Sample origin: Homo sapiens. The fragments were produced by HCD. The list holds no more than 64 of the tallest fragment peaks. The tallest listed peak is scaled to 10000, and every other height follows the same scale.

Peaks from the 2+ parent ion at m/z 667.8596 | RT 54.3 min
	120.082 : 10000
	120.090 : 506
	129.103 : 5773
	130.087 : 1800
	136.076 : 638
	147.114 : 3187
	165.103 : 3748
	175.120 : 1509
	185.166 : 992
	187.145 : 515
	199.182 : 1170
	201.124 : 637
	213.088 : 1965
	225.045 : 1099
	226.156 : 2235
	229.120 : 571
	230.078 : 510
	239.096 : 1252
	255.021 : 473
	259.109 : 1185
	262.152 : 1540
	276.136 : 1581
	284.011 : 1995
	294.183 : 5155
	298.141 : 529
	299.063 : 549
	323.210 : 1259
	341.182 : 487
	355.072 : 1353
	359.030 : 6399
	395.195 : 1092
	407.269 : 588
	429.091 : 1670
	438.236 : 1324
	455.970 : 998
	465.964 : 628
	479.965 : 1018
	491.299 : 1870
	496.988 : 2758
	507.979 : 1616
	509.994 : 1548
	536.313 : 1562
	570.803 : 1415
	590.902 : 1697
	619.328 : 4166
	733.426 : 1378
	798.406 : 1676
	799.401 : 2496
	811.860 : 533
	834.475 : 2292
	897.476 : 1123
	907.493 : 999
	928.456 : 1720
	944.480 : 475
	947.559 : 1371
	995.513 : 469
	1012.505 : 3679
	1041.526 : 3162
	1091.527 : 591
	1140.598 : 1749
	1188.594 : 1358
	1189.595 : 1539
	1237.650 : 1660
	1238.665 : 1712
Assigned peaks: [(120.082, "F immonium"), (129.103, "y1-H2O"), (130.087, "y1-NH3"), (147.114, "y1"), (226.156, "int PK"), (294.183, "y2"), (323.210, "b3"), (341.182, "int PKD"), (407.269, "y3"), (438.236, "b4"), (536.313, "y4"), (570.803, "y9^2"), (619.328, "y10^2"), (798.406, "y6"), (799.401, "b7"), (897.476, "y7"), (1012.505, "y8"), (1041.526, "b9"), (1140.598, "y9"), (1188.594, "b10"), (1189.595, "b10+i"), (1237.650, "y10")]
ID: PPKDVFDELFK
Probability: 99%
Not ruled out: n/a
Theoretical neutral mass: 1333.6918 Da | Backbone bonds with an ion: 9 of 10 | Protein: Gamma-parvin (PARVG, Q9HBI0) | Protein positions: 193-203 | Species: Homo sapiens